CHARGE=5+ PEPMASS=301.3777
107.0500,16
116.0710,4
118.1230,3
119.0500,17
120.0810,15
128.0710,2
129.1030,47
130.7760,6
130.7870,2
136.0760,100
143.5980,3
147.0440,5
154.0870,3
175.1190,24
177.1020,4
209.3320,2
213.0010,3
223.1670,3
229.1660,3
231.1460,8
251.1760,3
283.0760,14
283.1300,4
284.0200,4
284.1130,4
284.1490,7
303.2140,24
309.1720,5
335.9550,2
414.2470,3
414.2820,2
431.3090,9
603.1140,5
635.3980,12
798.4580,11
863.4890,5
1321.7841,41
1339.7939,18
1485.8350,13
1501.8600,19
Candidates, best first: {"YERKKYGFKKR": 0.99}
Cleavages seen: 7 of 10 | Protein match: PHD finger-like domain-containing protein 5A (PHF5A, Q7RTV0) | Taxon: Homo sapiens
Peak identities: imm(F) = 120.0810 | imm(Y) = 136.0760 | y2-NH3^2 = 143.5980 | y1 = 175.1190 | y2 = 303.2140 | b7^3 = 309.1720 | int. ERK = 414.2470 | y3-NH3 = 414.2820 | y3 = 431.3090 | y5 = 635.3980 | y6 = 798.4580 | y10-H2O = 1321.7841 | y10 = 1339.7939

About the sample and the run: Derived from Homo sapiens. Sample conditions: material: leukemic blasts; clinical group: acute myeloid leukemia; extract: MHC class I peptides. Undigested sample; no protease applied. MS/MS acquired on Q Exactive HF.